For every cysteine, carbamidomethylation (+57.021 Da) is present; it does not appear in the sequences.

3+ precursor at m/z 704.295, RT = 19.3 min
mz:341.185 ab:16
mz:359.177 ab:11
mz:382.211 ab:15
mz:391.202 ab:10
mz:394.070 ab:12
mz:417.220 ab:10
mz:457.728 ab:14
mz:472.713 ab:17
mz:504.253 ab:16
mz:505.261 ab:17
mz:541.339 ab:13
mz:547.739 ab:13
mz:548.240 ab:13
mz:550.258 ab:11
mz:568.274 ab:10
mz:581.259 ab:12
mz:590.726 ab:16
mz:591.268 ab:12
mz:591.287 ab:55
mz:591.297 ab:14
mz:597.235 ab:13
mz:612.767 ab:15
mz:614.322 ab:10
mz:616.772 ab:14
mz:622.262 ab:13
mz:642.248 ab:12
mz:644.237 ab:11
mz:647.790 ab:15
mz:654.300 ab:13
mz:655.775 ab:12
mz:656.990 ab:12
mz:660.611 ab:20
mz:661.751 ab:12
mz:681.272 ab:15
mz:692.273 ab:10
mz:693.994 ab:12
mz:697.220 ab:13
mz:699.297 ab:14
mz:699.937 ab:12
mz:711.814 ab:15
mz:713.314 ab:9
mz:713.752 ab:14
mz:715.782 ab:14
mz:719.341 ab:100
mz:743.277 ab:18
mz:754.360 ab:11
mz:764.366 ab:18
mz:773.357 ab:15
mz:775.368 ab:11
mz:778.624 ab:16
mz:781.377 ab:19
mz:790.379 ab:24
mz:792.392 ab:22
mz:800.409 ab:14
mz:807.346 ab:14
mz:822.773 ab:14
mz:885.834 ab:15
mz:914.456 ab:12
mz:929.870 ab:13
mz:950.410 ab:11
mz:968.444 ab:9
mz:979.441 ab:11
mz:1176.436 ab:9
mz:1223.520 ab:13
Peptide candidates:
  LNGPGENVS[+79.9663]EDEAQSSNQR, probability 0.99
Chemical formula: C79H128N27O39P
Intensity explained: 33%
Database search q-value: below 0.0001
Protein's organism: Homo sapiens
Observed mass: 2109.863 Da
Identified fragments: 382.211 [b4]; 417.220 [y3]; 504.253 [y4]; 550.258 [b6-H2O]; 568.274 [b6]; 591.287 [y5]; 719.341 [y6]; 764.366 [b8-NH3]; 773.357 [y7-NH3]; 781.377 [b8]; 790.379 [y7]; 950.410 [y18-H3PO4^2]; 979.441 [b10-H3PO4]; 1223.520 [b12-H3PO4]

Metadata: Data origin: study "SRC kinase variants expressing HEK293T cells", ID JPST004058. Sample from Homo sapiens. Recorded for this sample: strain: HEK293T; material: cell lysate; extract: TiO2 phosphopeptide enrichment. The sample was digested using trypsin.